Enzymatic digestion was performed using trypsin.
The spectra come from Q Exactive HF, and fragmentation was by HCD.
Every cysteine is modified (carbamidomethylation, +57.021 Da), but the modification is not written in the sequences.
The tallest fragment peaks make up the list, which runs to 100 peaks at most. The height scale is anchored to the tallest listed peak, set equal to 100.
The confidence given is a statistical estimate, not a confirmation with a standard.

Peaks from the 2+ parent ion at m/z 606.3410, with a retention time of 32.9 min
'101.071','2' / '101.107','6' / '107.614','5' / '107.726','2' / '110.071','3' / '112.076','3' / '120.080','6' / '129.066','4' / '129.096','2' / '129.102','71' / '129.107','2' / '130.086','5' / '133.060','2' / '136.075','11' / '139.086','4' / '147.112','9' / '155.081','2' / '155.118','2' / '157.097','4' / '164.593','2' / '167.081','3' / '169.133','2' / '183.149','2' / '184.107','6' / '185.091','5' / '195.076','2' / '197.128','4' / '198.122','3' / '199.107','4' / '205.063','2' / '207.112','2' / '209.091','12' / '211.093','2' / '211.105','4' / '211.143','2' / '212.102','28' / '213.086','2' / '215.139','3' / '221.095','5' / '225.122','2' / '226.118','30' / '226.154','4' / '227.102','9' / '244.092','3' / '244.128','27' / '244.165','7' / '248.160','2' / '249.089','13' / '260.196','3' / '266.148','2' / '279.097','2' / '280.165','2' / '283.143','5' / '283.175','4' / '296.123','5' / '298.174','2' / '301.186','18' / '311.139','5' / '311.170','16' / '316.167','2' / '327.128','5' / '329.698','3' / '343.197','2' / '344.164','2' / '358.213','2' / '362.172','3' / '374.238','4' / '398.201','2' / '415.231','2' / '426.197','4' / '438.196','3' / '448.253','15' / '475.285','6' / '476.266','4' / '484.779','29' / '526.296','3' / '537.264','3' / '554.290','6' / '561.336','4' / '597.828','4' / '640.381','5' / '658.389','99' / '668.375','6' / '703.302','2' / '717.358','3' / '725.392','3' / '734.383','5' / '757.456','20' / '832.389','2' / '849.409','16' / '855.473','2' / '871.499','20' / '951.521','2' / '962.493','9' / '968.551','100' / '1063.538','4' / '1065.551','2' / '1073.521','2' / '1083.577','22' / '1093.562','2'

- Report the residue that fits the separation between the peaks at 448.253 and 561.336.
  Observed difference: 113.083. Matching residue: leucine or isoleucine (L/I). Residue mass: 113.084.

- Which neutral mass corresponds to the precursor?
  1210.667 Da = 2 × (m/z − 1.00728).

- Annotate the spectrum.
  101.107 -> a1; 120.080 -> imm. F; 129.102 -> y1-H2O; 130.086 -> y1-NH3; 147.112 -> y1; 155.081 -> internal-GP; 169.133 -> internal-VP-CO; 183.149 -> internal-PL-CO; 184.107 -> internal-PN-CO; 185.091 -> internal-DP-CO; 197.128 -> internal-VP; 211.143 -> internal-PL; 212.102 -> internal-PN; 213.086 -> internal-DP; 226.118 -> b2-H2O; 226.154 -> y2-H2O; 227.102 -> b2-NH3; 244.128 -> b2; 244.165 -> y2; 283.175 -> y3-H2O; 301.186 -> y3; 311.170 -> internal-PNV; 327.128 -> internal-DPN; 329.698 -> y6++; 358.213 -> internal-PLF; 415.231 -> internal-PLFG; 426.197 -> internal-DPNV; 438.196 -> b4-NH3; 448.253 -> y4; 476.266 -> y9-NH3++; 484.779 -> y9++; 526.296 -> a5; 537.264 -> b5-NH3; 554.290 -> b5; 561.336 -> y5; 597.828 -> p-NH3++; 658.389 -> y6; 668.375 -> internal-PNVPLF; 757.456 -> y7; 871.499 -> y8; 951.521 -> y9-NH3; 968.551 -> y9; 1083.577 -> y10

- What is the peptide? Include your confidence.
  KDPNVPLFGPK
P(correct): 99%